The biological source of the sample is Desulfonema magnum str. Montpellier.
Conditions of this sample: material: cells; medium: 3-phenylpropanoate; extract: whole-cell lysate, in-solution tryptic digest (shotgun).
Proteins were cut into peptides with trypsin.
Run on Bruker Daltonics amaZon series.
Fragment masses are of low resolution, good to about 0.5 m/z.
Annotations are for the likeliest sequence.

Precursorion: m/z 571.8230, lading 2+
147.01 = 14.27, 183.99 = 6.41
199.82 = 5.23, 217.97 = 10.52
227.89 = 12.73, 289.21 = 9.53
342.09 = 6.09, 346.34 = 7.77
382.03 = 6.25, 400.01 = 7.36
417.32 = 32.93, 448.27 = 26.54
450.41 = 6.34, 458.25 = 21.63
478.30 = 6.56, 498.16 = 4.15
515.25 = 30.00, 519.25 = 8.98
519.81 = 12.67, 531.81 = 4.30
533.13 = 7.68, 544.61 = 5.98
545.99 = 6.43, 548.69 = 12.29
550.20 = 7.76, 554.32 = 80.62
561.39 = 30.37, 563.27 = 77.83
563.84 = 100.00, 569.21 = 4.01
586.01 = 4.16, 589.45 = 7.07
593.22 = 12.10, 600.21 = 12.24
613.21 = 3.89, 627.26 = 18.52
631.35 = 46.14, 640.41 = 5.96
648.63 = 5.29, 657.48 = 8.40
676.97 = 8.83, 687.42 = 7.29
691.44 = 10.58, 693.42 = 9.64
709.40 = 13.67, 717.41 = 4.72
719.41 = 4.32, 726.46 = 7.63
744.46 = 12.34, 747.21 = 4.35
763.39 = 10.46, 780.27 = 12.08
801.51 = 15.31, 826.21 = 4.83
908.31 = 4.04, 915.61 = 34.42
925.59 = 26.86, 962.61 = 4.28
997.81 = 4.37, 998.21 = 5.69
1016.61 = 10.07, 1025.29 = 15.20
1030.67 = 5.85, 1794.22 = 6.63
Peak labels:
147.01 y1
217.97 y2
346.34 y3
417.32 y4
631.35 y6
744.46 y7
801.51 y8
915.61 y9
458.25 y9++
515.25 y10++
227.89 b2
342.09 b3
627.26 b6
925.59 b9
613.21 y6-H2O
382.03 b4-NH3
709.40 b7-NH3
780.27 b8-NH3
908.31 b9-NH3
563.27 prec-H2O++
Proposed sequence: LNNGLDVAQAK
Confidence: high
Modified residues: none
Molecular formula: C48H83N15O17
Monoisotopic mass: 1141.6091 Da
Precursor mass error: +19.5 ppm
Matched intensity: 43%
Taxon: Desulfonema magnum